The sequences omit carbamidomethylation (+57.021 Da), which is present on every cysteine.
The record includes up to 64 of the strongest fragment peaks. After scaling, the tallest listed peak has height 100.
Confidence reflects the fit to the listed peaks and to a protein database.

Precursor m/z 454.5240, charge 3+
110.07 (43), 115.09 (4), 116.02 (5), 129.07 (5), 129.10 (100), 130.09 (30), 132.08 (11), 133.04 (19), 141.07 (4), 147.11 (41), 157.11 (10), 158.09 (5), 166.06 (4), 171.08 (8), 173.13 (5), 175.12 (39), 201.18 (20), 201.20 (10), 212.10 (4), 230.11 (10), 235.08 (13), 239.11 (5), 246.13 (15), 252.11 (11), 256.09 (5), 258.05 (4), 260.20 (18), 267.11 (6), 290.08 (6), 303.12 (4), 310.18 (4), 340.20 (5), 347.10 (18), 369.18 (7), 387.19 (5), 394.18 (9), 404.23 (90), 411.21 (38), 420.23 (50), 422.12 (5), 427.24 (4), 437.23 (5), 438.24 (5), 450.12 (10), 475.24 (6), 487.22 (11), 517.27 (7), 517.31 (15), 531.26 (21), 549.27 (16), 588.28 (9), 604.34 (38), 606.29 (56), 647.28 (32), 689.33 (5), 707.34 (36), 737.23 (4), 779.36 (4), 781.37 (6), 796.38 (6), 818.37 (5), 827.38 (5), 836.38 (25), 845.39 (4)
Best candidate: NCNHETGECLK
P(correct): 99%
Modifications: only the fixed ones; Formula: C52H84N18O21S2; Matched intensity: 49%; Bonds covered: 8 of 10; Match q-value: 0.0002; Protein match: Laminin subunit gamma-1 (LOC409474, A0A7M7MQZ9); Residues: 843-853; Residues the ladder does not order: N1-N3
Peak identities:
y1-H2O 129.10
y5 606.29
y3 420.23
imm. H 110.07
y1 147.11
y6 707.34
y1-NH3 130.09
y7 836.38
y4-H2O 531.26
imm. C(cam) 133.04
internal-GEC 347.10
y2 260.20
y4 549.27
y8(2+) 487.22
y5-H2O 588.28
y7-H2O 818.37
y6-H2O 689.33
b2-NH3 258.05

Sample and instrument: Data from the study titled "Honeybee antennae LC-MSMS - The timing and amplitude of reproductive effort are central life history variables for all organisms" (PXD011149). Sample from Apis mellifera. Proteolysis: trypsin. Acquisition instrument: Q Exactive.